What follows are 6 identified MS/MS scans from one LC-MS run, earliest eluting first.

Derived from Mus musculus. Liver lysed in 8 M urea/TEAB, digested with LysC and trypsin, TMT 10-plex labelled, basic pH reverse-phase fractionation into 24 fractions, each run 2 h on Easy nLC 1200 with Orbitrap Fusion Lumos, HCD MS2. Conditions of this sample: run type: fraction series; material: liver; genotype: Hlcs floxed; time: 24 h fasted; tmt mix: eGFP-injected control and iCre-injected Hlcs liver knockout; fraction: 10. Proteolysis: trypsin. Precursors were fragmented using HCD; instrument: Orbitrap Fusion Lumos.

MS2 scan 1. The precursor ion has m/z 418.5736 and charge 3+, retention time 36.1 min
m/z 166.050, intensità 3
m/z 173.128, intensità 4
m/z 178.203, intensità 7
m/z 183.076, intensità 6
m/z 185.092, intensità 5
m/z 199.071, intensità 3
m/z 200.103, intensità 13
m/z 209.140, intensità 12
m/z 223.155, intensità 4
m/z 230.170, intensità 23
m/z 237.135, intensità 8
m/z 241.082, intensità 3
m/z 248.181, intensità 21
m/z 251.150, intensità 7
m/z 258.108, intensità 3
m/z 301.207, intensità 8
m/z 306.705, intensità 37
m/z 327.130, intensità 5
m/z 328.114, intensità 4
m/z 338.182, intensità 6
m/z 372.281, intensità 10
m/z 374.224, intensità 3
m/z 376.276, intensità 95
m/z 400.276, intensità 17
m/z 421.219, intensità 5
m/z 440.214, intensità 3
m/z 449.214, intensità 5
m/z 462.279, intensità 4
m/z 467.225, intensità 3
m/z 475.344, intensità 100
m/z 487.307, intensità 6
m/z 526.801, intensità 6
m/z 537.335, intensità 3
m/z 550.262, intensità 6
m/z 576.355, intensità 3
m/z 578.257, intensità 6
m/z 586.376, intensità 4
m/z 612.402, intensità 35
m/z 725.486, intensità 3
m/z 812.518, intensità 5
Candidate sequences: {"(ac)-AAQESLHVK(tmt)": "99%"}
Intensity explained: 73% | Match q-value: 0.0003 | Protein match: L-serine dehydratase/L-threonine deaminase (Sds, Q8VBT2)
Ions assigned:
m/z 166.050, intensità 3 unknown
m/z 173.128, intensità 4 unknown
m/z 178.203, intensità 7 unknown
m/z 183.076, intensità 6 unknown
m/z 185.092, intensità 5 b2
m/z 199.071, intensità 3 unknown
m/z 200.103, intensità 13 int. AQ
m/z 209.140, intensità 12 int. HV-28
m/z 223.155, intensità 4 int. LH-28
m/z 230.170, intensità 23 tag ion
m/z 237.135, intensità 8 int. HV
m/z 241.082, intensità 3 unknown
m/z 248.181, intensità 21 unknown
m/z 251.150, intensità 7 int. LH
m/z 258.108, intensità 3 int. QE
m/z 301.207, intensità 8 unknown
m/z 306.705, intensità 37 y3^2+
m/z 327.130, intensità 5 unknown
m/z 328.114, intensità 4 unknown
m/z 338.182, intensità 6 int. SLH
m/z 372.281, intensità 10 unknown
m/z 374.224, intensità 3 unknown
m/z 376.276, intensità 95 y1
m/z 400.276, intensità 17 unknown
m/z 421.219, intensità 5 unknown
m/z 440.214, intensità 3 unknown
m/z 449.214, intensità 5 unknown
m/z 462.279, intensità 4 y6-18^2+
m/z 467.225, intensità 3 int. ESLH
m/z 475.344, intensità 100 y2
m/z 487.307, intensità 6 unknown
m/z 526.801, intensità 6 y7-17^2+
m/z 537.335, intensità 3 unknown
m/z 550.262, intensità 6 unknown
m/z 576.355, intensità 3 unknown
m/z 578.257, intensità 6 unknown
m/z 586.376, intensità 4 unknown
m/z 612.402, intensità 35 y3
m/z 725.486, intensità 3 y4
m/z 812.518, intensità 5 y5

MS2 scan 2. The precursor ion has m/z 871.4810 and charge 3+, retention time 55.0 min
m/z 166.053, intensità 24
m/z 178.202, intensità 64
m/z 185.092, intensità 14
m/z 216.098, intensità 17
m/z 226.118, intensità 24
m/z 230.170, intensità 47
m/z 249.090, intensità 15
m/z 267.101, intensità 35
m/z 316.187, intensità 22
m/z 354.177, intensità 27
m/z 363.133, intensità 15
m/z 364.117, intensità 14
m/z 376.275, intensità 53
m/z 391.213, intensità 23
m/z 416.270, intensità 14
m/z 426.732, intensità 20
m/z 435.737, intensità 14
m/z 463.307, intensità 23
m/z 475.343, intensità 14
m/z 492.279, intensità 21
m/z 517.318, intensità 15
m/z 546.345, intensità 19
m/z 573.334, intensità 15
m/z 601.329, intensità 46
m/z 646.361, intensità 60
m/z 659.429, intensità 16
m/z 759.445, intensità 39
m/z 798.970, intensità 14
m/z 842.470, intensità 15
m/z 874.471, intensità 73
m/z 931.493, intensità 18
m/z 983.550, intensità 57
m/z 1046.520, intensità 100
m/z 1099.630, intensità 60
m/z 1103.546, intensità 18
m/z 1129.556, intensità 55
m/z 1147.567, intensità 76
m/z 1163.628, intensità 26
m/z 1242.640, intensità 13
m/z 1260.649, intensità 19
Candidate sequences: {"(tmt)-FSHPTALPQQLPSQQLM(ox)SK(tmt)": "90%"}
Intensity explained: 37% | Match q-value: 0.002 | Protein match: La-related protein 1 (Larp1, Q6ZQ58)
Ions assigned:
m/z 166.053, intensità 24 unknown
m/z 178.202, intensità 64 unknown
m/z 185.092, intensità 14 unknown
m/z 216.098, intensità 17 unknown
m/z 226.118, intensità 24 unknown
m/z 230.170, intensità 47 tag ion
m/z 249.090, intensità 15 unknown
m/z 267.101, intensità 35 unknown
m/z 316.187, intensità 22 unknown
m/z 354.177, intensità 27 int. PQQ
m/z 363.133, intensità 15 unknown
m/z 364.117, intensità 14 unknown
m/z 376.275, intensità 53 y1
m/z 391.213, intensità 23 b5-18^2+
m/z 416.270, intensità 14 unknown
m/z 426.732, intensità 20 b6-18^2+
m/z 435.737, intensità 14 b6^2+
m/z 463.307, intensità 23 y2
m/z 475.343, intensità 14 unknown
m/z 492.279, intensità 21 b7^2+
m/z 517.318, intensità 15 unknown
m/z 546.345, intensità 19 y3-64
m/z 573.334, intensità 15 a3
m/z 601.329, intensità 46 b3
m/z 646.361, intensità 60 unknown
m/z 659.429, intensità 16 y4-64
m/z 759.445, intensità 39 unknown
m/z 798.970, intensità 14 unknown
m/z 842.470, intensità 15 unknown
m/z 874.471, intensità 73 unknown
m/z 931.493, intensità 18 unknown
m/z 983.550, intensità 57 b7
m/z 1046.520, intensità 100 unknown
m/z 1099.630, intensità 60 y8-64
m/z 1103.546, intensità 18 unknown
m/z 1129.556, intensità 55 unknown
m/z 1147.567, intensità 76 unknown
m/z 1163.628, intensità 26 y8
m/z 1242.640, intensità 13 unknown
m/z 1260.649, intensità 19 unknown

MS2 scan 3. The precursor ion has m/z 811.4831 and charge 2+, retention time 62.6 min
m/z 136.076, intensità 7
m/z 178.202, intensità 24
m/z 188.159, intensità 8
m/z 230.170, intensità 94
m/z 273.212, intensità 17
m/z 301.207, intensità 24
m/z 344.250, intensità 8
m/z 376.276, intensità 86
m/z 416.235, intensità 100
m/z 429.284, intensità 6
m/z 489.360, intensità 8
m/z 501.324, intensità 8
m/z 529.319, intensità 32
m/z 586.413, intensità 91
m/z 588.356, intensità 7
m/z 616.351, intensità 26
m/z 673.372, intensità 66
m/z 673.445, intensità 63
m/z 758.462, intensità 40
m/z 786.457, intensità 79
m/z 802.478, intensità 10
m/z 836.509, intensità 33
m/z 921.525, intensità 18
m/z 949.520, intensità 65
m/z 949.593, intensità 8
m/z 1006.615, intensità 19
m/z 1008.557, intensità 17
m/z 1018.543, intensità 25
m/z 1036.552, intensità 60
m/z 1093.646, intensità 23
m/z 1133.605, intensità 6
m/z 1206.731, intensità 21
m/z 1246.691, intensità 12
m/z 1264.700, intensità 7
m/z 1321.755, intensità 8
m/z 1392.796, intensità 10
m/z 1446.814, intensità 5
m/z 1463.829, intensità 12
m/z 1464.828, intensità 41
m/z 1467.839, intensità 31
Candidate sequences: {"(tmt)-ADLSGLYSPIK(tmt)": "99%"}
Intensity explained: 88% | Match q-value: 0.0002 | Protein match: Apolipoprotein B-100 (Apob, E9Q414)
Ions assigned:
m/z 136.076, intensità 7 imm. Y
m/z 178.202, intensità 24 unknown
m/z 188.159, intensità 8 unknown
m/z 230.170, intensità 94 tag ion
m/z 273.212, intensità 17 a1
m/z 301.207, intensità 24 b1
m/z 344.250, intensità 8 unknown
m/z 376.276, intensità 86 y1
m/z 416.235, intensità 100 b2
m/z 429.284, intensità 6 unknown
m/z 489.360, intensità 8 y2
m/z 501.324, intensità 8 a3
m/z 529.319, intensità 32 b3
m/z 586.413, intensità 91 y3
m/z 588.356, intensità 7 a4
m/z 616.351, intensità 26 b4
m/z 673.372, intensità 66 b5
m/z 673.445, intensità 63 y4
m/z 758.462, intensità 40 a6
m/z 786.457, intensità 79 b6
m/z 802.478, intensità 10 precursor-18^2+
m/z 836.509, intensità 33 y5
m/z 921.525, intensità 18 a7
m/z 949.520, intensità 65 b7
m/z 949.593, intensità 8 y6
m/z 1006.615, intensità 19 y7
m/z 1008.557, intensità 17 a8
m/z 1018.543, intensità 25 b8-18
m/z 1036.552, intensità 60 b8
m/z 1093.646, intensità 23 y8
m/z 1133.605, intensità 6 b9
m/z 1206.731, intensità 21 y9
m/z 1246.691, intensità 12 b10
m/z 1264.700, intensità 7 unknown
m/z 1321.755, intensità 8 y10
m/z 1392.796, intensità 10 unknown
m/z 1446.814, intensità 5 unknown
m/z 1463.829, intensità 12 unknown
m/z 1464.828, intensità 41 unknown
m/z 1467.839, intensità 31 unknown

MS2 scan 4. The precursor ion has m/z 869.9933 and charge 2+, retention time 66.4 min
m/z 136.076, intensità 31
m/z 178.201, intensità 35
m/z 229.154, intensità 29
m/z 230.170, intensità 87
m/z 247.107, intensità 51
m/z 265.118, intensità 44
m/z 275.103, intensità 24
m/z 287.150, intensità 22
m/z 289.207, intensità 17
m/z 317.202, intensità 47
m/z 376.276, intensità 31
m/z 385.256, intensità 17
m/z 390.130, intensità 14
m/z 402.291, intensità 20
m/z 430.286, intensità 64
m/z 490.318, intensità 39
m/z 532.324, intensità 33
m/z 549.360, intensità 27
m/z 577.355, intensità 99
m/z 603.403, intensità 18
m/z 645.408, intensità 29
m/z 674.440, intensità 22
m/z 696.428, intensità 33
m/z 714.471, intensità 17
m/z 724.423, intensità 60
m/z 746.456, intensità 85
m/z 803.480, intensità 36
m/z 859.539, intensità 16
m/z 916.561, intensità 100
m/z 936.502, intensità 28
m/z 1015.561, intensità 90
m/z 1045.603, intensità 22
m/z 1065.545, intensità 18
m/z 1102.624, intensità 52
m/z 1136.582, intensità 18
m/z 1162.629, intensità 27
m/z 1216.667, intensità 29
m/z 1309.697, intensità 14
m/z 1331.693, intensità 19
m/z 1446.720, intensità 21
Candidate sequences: {"(tmt)-SLFFPDEAINK(tmt)": "99%"}
Intensity explained: 54% | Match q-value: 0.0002 | Protein match: Glutamate--cysteine ligase catalytic subunit (Gclc, P97494)
Ions assigned:
m/z 136.076, intensità 31 unknown
m/z 178.201, intensità 35 unknown
m/z 229.154, intensità 29 unknown
m/z 230.170, intensità 87 tag ion
m/z 247.107, intensità 51 unknown
m/z 265.118, intensità 44 unknown
m/z 275.103, intensità 24 unknown
m/z 287.150, intensità 22 unknown
m/z 289.207, intensità 17 a1
m/z 317.202, intensità 47 b1
m/z 376.276, intensità 31 y1
m/z 385.256, intensità 17 unknown
m/z 390.130, intensità 14 unknown
m/z 402.291, intensità 20 a2
m/z 430.286, intensità 64 b2
m/z 490.318, intensità 39 y2
m/z 532.324, intensità 33 unknown
m/z 549.360, intensità 27 a3
m/z 577.355, intensità 99 b3
m/z 603.403, intensità 18 y3
m/z 645.408, intensità 29 unknown
m/z 674.440, intensità 22 y4
m/z 696.428, intensità 33 a4
m/z 714.471, intensità 17 unknown
m/z 724.423, intensità 60 b4
m/z 746.456, intensità 85 unknown
m/z 803.480, intensità 36 y5
m/z 859.539, intensità 16 unknown
m/z 916.561, intensità 100 unknown
m/z 936.502, intensità 28 b6
m/z 1015.561, intensità 90 y7
m/z 1045.603, intensità 22 unknown
m/z 1065.545, intensità 18 b7
m/z 1102.624, intensità 52 unknown
m/z 1136.582, intensità 18 b8
m/z 1162.629, intensità 27 y8
m/z 1216.667, intensità 29 unknown
m/z 1309.697, intensità 14 y9
m/z 1331.693, intensità 19 unknown
m/z 1446.720, intensità 21 unknown

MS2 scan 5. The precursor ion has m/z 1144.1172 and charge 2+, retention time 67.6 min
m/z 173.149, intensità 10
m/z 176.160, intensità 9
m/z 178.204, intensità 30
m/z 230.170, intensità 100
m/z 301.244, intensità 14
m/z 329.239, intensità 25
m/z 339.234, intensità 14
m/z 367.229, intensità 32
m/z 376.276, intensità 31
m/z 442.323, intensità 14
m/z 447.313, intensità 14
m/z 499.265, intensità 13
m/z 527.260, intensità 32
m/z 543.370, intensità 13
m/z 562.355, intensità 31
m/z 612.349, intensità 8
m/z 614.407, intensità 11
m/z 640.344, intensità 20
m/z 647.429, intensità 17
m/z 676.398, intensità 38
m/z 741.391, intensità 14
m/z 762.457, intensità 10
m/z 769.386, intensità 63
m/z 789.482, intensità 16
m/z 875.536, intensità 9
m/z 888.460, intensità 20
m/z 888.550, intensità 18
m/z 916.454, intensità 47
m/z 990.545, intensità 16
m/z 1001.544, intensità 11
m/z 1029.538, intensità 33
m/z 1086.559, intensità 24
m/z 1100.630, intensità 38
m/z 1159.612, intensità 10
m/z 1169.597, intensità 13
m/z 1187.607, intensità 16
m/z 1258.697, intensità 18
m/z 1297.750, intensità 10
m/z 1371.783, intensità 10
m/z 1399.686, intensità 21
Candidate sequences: {"(tmt)-HC(cam)LEFLGTPDVINWK(tmt)": "99%"}
Intensity explained: 77% | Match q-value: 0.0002 | Protein match: Glycine N-acyltransferase-like protein (Gm4952, Q5FW57)
Ions assigned:
m/z 173.149, intensità 10 unknown
m/z 176.160, intensità 9 unknown
m/z 178.204, intensità 30 unknown
m/z 230.170, intensità 100 tag ion
m/z 301.244, intensità 14 unknown
m/z 329.239, intensità 25 unknown
m/z 339.234, intensità 14 a1
m/z 367.229, intensità 32 b1
m/z 376.276, intensità 31 y1
m/z 442.323, intensità 14 unknown
m/z 447.313, intensità 14 unknown
m/z 499.265, intensità 13 a2
m/z 527.260, intensità 32 b2
m/z 543.370, intensità 13 unknown
m/z 562.355, intensità 31 y2
m/z 612.349, intensità 8 a3
m/z 614.407, intensità 11 unknown
m/z 640.344, intensità 20 b3
m/z 647.429, intensità 17 unknown
m/z 676.398, intensità 38 y3
m/z 741.391, intensità 14 a4
m/z 762.457, intensità 10 unknown
m/z 769.386, intensità 63 b4
m/z 789.482, intensità 16 y4
m/z 875.536, intensità 9 unknown
m/z 888.460, intensità 20 a5
m/z 888.550, intensità 18 y5
m/z 916.454, intensità 47 b5
m/z 990.545, intensità 16 unknown
m/z 1001.544, intensità 11 a6
m/z 1029.538, intensità 33 b6
m/z 1086.559, intensità 24 b7
m/z 1100.630, intensità 38 y7
m/z 1159.612, intensità 10 a8
m/z 1169.597, intensità 13 b8-18
m/z 1187.607, intensità 16 b8
m/z 1258.697, intensità 18 y9
m/z 1297.750, intensità 10 unknown
m/z 1371.783, intensità 10 y10
m/z 1399.686, intensità 21 b10

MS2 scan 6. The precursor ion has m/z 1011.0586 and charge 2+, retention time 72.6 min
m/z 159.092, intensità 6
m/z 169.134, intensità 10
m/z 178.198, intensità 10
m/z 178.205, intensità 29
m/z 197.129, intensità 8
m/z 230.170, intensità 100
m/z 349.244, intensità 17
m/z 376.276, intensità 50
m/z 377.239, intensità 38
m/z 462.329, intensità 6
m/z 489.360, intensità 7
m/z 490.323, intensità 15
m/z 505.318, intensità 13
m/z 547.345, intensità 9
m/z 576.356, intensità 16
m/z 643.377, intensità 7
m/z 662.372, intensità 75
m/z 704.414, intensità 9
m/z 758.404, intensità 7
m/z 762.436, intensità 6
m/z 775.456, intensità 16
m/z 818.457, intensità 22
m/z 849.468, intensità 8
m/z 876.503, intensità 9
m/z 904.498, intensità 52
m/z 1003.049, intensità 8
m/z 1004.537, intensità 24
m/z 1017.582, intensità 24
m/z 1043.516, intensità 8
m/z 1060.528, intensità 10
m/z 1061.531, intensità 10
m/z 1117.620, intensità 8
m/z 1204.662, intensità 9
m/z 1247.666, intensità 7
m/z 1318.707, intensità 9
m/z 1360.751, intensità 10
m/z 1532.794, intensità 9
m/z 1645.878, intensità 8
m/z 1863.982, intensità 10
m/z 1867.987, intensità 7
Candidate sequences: {"(tmt)-FLGDIEIWNQAEK(tmt)": "99%"}
Intensity explained: 72% | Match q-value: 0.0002 | Protein match: Threonine--tRNA ligase 1, cytoplasmic (Tars1, Q9D0R2)
Ions assigned:
m/z 159.092, intensità 6 imm. W
m/z 169.134, intensità 10 unknown
m/z 178.198, intensità 10 unknown
m/z 178.205, intensità 29 unknown
m/z 197.129, intensità 8 unknown
m/z 230.170, intensità 100 tag ion
m/z 349.244, intensità 17 a1
m/z 376.276, intensità 50 y1
m/z 377.239, intensità 38 b1
m/z 462.329, intensità 6 a2
m/z 489.360, intensità 7 unknown
m/z 490.323, intensità 15 b2
m/z 505.318, intensità 13 y2
m/z 547.345, intensità 9 b3
m/z 576.356, intensità 16 y3
m/z 643.377, intensità 7 unknown
m/z 662.372, intensità 75 b4
m/z 704.414, intensità 9 y4
m/z 758.404, intensità 7 unknown
m/z 762.436, intensità 6 unknown
m/z 775.456, intensità 16 b5
m/z 818.457, intensità 22 y5
m/z 849.468, intensità 8 unknown
m/z 876.503, intensità 9 a6
m/z 904.498, intensità 52 b6
m/z 1003.049, intensità 8 unknown
m/z 1004.537, intensità 24 y6
m/z 1017.582, intensità 24 b7
m/z 1043.516, intensità 8 unknown
m/z 1060.528, intensità 10 unknown
m/z 1061.531, intensità 10 unknown
m/z 1117.620, intensità 8 y7
m/z 1204.662, intensità 9 unknown
m/z 1247.666, intensità 7 unknown
m/z 1318.707, intensità 9 unknown
m/z 1360.751, intensità 10 unknown
m/z 1532.794, intensità 9 unknown
m/z 1645.878, intensità 8 unknown
m/z 1863.982, intensità 10 unknown
m/z 1867.987, intensità 7 unknown